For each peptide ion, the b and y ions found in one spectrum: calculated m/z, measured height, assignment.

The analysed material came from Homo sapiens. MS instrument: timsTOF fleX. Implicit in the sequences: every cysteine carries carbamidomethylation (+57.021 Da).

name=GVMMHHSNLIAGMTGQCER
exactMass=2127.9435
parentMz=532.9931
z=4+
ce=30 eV
(505.213 : 554) (y(9)++)
(649.272 : 999) (y(5))
(675.319 : 250) (y(12)++)
(690.323 : 489) (b(13)++)
(750.320 : 250) (y(6))
(833.387 : 771) (b(16)++)
(894.371 : 326) (b(8))
(938.382 : 695) (y(8))
(1007.455 : 619) (b(9))
(1009.419 : 315) (y(9))

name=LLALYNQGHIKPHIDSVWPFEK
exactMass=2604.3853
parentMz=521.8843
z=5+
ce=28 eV
(798.433 : 957) (y(13)++)
(816.461 : 808) (b(7))
(857.475 : 425) (b(15)++)
(873.483 : 723) (b(8))
(950.526 : 999) (b(17)++)

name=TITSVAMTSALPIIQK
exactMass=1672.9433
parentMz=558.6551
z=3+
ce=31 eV
(573.324 : 999) (b(6))
(869.545 : 652) (y(8))
(963.482 : 224) (b(10))
(970.593 : 550) (y(9))
(1101.634 : 469) (y(10))

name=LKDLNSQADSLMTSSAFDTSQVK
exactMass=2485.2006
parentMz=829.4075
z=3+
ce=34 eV
(651.306 : 260) (y(12)++)
(751.364 : 470) (y(14)++)
(824.415 : 330) (y(7))
(831.904 : 260) (b(16)++)
(895.452 : 100) (y(8))
(905.438 : 460) (b(17)++)
(962.951 : 529) (b(18)++)
(982.484 : 879) (y(9))
(985.495 : 609) (b(9))
(1013.475 : 569) (b(19)++)
(1065.505 : 420) (y(20)++)
(1069.516 : 999) (y(10))
(1072.527 : 300) (b(10))
(1170.564 : 839) (y(11))
(1185.611 : 230) (b(11))

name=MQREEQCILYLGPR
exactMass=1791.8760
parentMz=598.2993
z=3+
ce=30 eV
(481.695 : 538) (b(7)++)
(802.351 : 85) (b(6))
(831.425 : 931) (y(13)++)
(831.509 : 222) (y(7))
(962.382 : 504) (b(7))
(991.539 : 632) (y(8))
(1075.466 : 999) (b(8))

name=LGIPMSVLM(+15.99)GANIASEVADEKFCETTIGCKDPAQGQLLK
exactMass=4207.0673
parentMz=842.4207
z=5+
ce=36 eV
(512.290 : 160) (b(5))
(698.391 : 613) (b(7))
(854.509 : 133) (y(8))
(958.510 : 999) (b(9))
(959.972 : 480) (y(17)++)
(969.536 : 679) (y(9))
(1015.531 : 293) (b(10))
(1033.506 : 626) (y(18)++)
(1086.569 : 639) (b(11))
(1257.662 : 506) (y(11))
(1340.637 : 173) (b(25)++)
(1528.815 : 280) (y(14))

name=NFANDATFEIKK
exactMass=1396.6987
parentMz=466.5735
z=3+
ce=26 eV
(562.226 : 969) (b(5))
(765.451 : 197) (y(6))
(836.488 : 318) (y(7))
(951.515 : 484) (y(8))
(1065.557 : 999) (y(9))

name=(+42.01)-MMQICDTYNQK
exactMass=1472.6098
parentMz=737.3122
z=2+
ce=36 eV
(706.272 : 333) (b(5))
(922.347 : 154) (b(7))
(928.383 : 179) (y(7))
(1041.467 : 999) (y(8))
(1169.526 : 359) (y(9))